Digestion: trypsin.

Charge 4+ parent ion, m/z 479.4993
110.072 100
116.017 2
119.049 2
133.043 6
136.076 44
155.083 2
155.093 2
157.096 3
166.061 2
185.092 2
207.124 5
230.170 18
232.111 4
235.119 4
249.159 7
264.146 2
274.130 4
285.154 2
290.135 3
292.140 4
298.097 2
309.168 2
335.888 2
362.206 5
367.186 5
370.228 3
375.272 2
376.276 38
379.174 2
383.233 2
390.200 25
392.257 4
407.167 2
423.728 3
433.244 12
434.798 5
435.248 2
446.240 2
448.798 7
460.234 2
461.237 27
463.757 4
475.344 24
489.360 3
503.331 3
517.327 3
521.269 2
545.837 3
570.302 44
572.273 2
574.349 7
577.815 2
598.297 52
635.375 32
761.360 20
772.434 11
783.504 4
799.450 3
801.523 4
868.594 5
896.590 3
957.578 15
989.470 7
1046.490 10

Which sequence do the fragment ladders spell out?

The uncharged mass of the precursor at m/z 479.4993 (4+) is 1913.968 Da.

Beginning at water plus a proton (19.018), read the y ions from the C-terminus:
y1 376.276: +357.258 = K(+229.16)
y2 475.344: +99.068 = V
y3 635.375: +160.031 = C(+57.02)
y4 772.434: +137.059 = H
MH+ exceeds the last y ion by 1142.54, corresponding to residues left unassigned

Reading from the N-terminal end, the b series starts at a proton (1.007):
b1 390.200: +389.193 = C(+57.02) with the terminal +229.16
b2 461.237: +71.037 = A
b3 598.297: +137.060 = H
b4 761.360: +163.063 = Y
b6 989.470: +228.110 = a gap consistent with D + L/I, or E + V, or M + P
b7 1046.490: +57.020 = G

The complement of y 772.434 lies 97.06 from b 1046.490: P

The steps fix (+229.16)-C(+57.02)AHY<228.110>GPHC(+57.02)VK(+229.16), where a mass stands for residues that they leave open.

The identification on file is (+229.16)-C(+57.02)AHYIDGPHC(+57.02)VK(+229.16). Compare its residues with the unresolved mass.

228.110 = ID (calculated 228.111)
Calculated mass 1913.965 Da; observed 1913.968 Da.

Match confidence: 0.99
Peak assignments: 110.072 (imm H); 598.297 (b3+); 570.302 (a3+); 136.076 (imm Y); 376.276 (y1+); 635.375 (y3+); 461.237 (b2+); 390.200 (b1+); 475.344 (y2+); 761.360 (b4+); 230.170 (tag ion); 433.244 (a2+); 772.434 (y4+); 1046.490 (b7+); 989.470 (b6+); 133.043 (imm C(cam)); 362.206 (a1+); 207.124 (internal PH-CO); 292.140 (internal GPH); 235.119 (internal PH); 463.757 (y6++); 435.248 (y5++); 298.097 (internal HC(+57.02)); 407.167 (internal DGPH); 155.083 (internal GP); 521.269 (y7++); 572.273 (b8++); 577.815 (y8++)